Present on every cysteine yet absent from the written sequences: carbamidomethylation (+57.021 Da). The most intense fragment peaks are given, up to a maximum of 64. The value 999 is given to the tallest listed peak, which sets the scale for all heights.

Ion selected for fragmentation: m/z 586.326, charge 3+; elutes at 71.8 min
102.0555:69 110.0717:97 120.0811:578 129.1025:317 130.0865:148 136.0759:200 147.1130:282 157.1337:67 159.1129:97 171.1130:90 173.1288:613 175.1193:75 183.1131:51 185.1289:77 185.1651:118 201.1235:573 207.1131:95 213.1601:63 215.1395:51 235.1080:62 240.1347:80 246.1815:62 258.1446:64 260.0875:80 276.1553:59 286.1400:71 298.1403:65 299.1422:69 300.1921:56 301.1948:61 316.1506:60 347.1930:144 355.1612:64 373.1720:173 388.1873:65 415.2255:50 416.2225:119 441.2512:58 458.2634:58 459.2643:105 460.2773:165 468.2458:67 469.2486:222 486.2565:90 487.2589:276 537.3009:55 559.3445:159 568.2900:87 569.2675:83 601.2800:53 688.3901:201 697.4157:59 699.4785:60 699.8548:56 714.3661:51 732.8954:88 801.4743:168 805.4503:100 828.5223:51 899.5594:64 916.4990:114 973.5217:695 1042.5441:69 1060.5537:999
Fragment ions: 102.06: Imm-E, 110.07: Imm-H, 120.08: Imm-F, 129.10: y1-H2O, 130.09: y1-NH3, 147.11: y1, 207.11: a2, 235.11: b2, 246.18: y2, 537.30: y14³⁺, 697.42: y12²⁺, 699.48: y6, 699.85: b12²⁺, 805.45: y14²⁺, 828.52: y7, 899.56: y8
First choice: FSEHQTKAEILNLVK
Match confidence: 99%
Molecular formula: C79H129N21O24; Explained intensity: 23%; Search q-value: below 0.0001; Protein: Collagen alpha-3(VI) chain (Col6a3, E9PWQ3); Order not fixed by the main ion series: H4-K7, I10-N12
Further peaks fit a co-eluting peptide: ISGDLEVLAEK (2+), giving 201.12: b2, 258.14: b3, 276.16: y2, 347.19: y3, 373.17: b4, 460.28: y4, 486.26: b5, 559.34: y5, 688.39: y6, 714.37: b7, 801.47: y7, 916.50: y8, 973.52: y9, 1060.55: y10

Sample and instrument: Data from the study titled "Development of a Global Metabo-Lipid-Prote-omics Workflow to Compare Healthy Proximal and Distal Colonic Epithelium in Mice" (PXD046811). Taxonomy: Mus musculus. Recorded for this sample: genotype: wild type; health: healthy. Protease: trypsin. Run on Q Exactive HF-X, fragmented with HCD.